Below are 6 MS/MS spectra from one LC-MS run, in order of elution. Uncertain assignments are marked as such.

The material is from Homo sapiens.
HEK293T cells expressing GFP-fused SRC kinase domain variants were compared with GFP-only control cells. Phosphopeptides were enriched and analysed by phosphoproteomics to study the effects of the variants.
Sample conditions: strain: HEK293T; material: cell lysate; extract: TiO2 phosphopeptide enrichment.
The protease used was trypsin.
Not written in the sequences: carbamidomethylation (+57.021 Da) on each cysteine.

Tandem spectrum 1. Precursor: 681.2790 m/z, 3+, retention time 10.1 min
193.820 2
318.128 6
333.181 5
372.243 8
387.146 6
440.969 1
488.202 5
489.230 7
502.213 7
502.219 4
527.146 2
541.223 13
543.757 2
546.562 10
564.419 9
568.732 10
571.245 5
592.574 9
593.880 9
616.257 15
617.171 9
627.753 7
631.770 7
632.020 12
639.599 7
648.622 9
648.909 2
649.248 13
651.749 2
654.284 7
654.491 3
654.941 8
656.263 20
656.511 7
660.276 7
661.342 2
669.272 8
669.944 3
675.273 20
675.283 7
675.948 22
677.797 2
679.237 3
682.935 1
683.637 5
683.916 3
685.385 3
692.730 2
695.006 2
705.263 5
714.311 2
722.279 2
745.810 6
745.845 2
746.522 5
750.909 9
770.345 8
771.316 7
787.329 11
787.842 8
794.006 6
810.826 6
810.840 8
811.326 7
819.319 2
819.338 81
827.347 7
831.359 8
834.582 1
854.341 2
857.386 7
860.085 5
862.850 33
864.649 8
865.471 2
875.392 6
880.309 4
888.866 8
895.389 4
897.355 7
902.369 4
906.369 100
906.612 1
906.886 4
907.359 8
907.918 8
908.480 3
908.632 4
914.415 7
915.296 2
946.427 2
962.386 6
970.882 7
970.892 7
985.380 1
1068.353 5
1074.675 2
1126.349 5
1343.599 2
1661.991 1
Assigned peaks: [(819.338, "y14 2+"), (862.850, "y15 2+"), (906.369, "y16 2+"), (970.892, "y17 2+"), (318.128, "b3"), (502.213, "b5"), (571.245, "b11 2+"), (770.345, "y14-H3PO4 2+"), (810.826, "y14-NH3 2+"), (854.341, "y15-NH3 2+"), (857.386, "y16-H3PO4 2+"), (897.355, "y16-H2O 2+"), (962.386, "y17-NH3 2+"), (387.146, "b4-H2O"), (771.316, "b8-H2O"), (648.622, "prec-H3PO4 3+"), (675.273, "prec-H2O 3+"), (811.326, "y14-NH3 2+ isotope")]
Possible sequences:
#1 TESSPSEASQHSM(ox)QS(ph)PQK	0.80
Precursor neutral mass: 2040.815 Da

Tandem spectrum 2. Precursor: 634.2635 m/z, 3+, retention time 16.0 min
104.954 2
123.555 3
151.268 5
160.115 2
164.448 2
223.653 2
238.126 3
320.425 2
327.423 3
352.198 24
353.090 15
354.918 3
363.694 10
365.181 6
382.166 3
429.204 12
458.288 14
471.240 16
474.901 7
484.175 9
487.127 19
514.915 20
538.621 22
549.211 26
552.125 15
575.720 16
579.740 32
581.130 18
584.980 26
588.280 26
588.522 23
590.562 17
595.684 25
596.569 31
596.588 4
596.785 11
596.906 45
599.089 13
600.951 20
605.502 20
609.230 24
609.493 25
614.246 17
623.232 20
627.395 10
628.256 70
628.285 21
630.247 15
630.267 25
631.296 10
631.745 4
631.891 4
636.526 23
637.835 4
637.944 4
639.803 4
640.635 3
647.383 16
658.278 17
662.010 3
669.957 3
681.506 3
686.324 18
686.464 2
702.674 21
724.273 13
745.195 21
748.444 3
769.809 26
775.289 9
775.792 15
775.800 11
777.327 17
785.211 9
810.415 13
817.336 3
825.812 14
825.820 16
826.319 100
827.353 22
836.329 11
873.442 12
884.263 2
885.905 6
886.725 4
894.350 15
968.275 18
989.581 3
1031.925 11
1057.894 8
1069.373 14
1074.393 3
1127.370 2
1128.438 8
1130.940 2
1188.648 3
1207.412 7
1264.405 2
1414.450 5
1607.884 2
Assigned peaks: [(1207.412, "y9"), (775.289, "y12 2+"), (825.820, "y13 2+"), (894.350, "y14 2+"), (596.569, "y14 3+"), (352.198, "b3"), (628.256, "prec-H2O 3+"), (596.906, "y14 3+ isotope"), (775.792, "y12 2+ isotope")]
Possible sequences:
#1 IHTGERPY(ph)ECDVCGK	0.80
Precursor neutral mass: 1899.769 Da

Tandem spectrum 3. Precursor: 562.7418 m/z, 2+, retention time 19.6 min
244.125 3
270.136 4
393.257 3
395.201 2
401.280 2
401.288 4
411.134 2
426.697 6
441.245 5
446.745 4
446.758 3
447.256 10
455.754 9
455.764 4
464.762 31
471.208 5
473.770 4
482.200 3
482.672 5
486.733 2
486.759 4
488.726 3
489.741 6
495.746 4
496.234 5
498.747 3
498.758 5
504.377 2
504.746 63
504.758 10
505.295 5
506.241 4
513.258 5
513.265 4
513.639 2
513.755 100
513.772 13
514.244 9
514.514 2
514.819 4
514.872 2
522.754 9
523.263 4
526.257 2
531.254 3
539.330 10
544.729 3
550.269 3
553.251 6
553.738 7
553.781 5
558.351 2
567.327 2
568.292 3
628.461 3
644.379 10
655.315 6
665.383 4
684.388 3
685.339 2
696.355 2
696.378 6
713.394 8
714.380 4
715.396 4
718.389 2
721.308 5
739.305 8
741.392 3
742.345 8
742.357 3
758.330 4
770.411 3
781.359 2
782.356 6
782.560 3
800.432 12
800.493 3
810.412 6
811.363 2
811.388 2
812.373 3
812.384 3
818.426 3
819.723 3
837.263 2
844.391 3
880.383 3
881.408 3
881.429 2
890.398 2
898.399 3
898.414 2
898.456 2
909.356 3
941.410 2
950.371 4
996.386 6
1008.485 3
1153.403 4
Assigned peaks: [(401.288, "y3"), (568.292, "y4"), (655.315, "y5"), (742.345, "y6"), (909.356, "y7"), (996.386, "y8"), (837.263, "b7"), (950.371, "b8"), (550.269, "y4-H2O"), (644.379, "y6-H3PO4"), (811.363, "y7-H3PO4"), (898.399, "y8-H3PO4"), (739.305, "b7-H3PO4"), (426.697, "b8-H3PO4 2+"), (513.755, "prec-H3PO4 2+"), (553.738, "prec-H2O 2+")]
Possible sequences:
#1 KSS(ph)SSS(ph)LLR	0.65
#2 KS(ph)SSSS(ph)LLR	0.15
#3 KSS(ph)SS(ph)SLLR	0.10
Localization is not certain.
Protein match: Transmembrane protein 237 (TMEM237, Q96Q45)
Precursor neutral mass: 1123.469 Da

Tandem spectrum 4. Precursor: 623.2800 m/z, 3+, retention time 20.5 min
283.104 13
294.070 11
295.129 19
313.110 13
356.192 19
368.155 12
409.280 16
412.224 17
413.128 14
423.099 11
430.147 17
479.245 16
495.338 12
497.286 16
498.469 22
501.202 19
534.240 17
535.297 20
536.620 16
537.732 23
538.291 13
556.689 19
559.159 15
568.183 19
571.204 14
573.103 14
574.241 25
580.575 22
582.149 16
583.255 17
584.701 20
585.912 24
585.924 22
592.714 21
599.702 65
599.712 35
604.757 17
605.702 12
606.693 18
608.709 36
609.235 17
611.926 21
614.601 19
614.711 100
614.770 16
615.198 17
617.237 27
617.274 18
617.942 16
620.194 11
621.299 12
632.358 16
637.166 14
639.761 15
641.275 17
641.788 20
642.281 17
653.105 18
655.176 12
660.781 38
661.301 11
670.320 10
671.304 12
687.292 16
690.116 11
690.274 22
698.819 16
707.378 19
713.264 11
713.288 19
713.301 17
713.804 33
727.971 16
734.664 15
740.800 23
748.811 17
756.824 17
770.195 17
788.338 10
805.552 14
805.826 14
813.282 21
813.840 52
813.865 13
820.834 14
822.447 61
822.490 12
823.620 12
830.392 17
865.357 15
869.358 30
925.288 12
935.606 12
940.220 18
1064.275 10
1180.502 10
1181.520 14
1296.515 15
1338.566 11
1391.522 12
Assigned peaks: [(497.286, "y5"), (822.447, "y8"), (1180.502, "y10"), (641.275, "y11 2+"), (1338.566, "y12"), (713.301, "y13 2+"), (756.824, "y14 2+"), (813.840, "y15 2+"), (356.192, "b3"), (707.378, "y7-H2O"), (660.781, "y12-H2O 2+"), (869.358, "y16-NH3 2+"), (670.320, "b7-H2O"), (671.304, "b7-NH3"), (617.274, "prec-H2O 3+")]
Possible sequences:
#1 IQNSSGTDY(ph)PDIHAAAK	0.99
Calculated monoisotopic mass: 1866.8149 Da
Precursor error: +1.7 ppm
Protein match: Kinetochore-associated protein 1 (KNTC1, P50748)
Precursor neutral mass: 1866.818 Da

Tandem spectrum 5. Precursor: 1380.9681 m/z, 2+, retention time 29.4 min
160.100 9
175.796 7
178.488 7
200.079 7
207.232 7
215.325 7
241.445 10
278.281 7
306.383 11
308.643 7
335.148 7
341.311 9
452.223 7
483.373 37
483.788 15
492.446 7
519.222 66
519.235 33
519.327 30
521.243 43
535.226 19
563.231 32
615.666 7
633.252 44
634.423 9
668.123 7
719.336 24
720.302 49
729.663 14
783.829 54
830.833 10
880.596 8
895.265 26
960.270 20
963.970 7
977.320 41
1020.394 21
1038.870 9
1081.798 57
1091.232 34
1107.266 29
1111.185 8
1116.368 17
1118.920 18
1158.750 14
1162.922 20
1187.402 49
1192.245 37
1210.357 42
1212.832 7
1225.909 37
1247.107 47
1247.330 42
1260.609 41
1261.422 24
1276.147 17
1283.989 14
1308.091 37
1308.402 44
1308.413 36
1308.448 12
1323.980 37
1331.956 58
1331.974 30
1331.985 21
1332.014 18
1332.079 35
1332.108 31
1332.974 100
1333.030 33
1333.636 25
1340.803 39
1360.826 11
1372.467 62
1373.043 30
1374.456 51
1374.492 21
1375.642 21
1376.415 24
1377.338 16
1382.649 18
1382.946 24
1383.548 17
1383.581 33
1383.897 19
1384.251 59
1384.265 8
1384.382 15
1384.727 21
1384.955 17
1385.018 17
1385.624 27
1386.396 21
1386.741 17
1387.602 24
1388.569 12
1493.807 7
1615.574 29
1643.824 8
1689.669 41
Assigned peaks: [(519.222, "y4"), (1020.394, "y9"), (1187.402, "y10"), (1615.574, "y14"), (563.231, "b4"), (960.270, "b7"), (977.320, "b8-H3PO4"), (535.226, "a4"), (1331.974, "prec-H3PO4 2+"), (1372.467, "prec-NH3 2+")]
Possible sequences:
#1 DHFYS(ph)DDDAIEADS(ph)EGDAEPCDK	0.85
Calculated monoisotopic mass: 2759.9096 Da
Precursor error: +4.4 ppm
Protein match: RRP15-like protein (RRP15, Q9Y3B9)
Precursor neutral mass: 2759.922 Da

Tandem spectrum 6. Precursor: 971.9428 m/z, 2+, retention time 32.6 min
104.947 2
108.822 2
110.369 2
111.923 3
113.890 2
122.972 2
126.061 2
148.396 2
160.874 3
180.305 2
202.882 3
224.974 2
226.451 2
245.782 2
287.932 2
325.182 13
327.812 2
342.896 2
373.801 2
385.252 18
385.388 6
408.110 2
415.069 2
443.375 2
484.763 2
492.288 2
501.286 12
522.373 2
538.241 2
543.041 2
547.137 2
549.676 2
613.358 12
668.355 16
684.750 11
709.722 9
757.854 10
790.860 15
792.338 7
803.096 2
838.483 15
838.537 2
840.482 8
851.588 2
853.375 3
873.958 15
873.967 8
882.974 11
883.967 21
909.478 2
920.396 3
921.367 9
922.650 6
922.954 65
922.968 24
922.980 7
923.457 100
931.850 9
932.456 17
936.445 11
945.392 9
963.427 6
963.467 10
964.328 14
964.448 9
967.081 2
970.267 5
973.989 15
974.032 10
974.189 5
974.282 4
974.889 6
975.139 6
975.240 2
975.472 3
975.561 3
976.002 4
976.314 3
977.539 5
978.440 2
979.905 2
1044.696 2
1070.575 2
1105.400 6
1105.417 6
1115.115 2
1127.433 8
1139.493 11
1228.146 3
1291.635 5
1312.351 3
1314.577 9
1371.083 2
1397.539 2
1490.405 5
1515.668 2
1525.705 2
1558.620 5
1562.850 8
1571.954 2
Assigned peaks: [(385.252, "y3"), (613.358, "y5"), (838.483, "y7"), (1105.400, "b9"), (1558.620, "b13"), (538.241, "y9-NH3 2+"), (668.355, "y12-H3PO4 2+"), (325.182, "b3-H3PO4"), (920.396, "b8-H2O"), (921.367, "b8-NH3"), (922.954, "prec-H3PO4 2+"), (963.427, "prec-NH3 2+"), (923.457, "prec-H3PO4 2+ isotope")]
Possible sequences:
#1 T(ph)QLSQGRSS(ph)PQLDPLR	0.55
#2 T(ph)QLSQGRS(ph)SPQLDPLR	0.25
Localization is not certain.
Precursor neutral mass: 1941.871 Da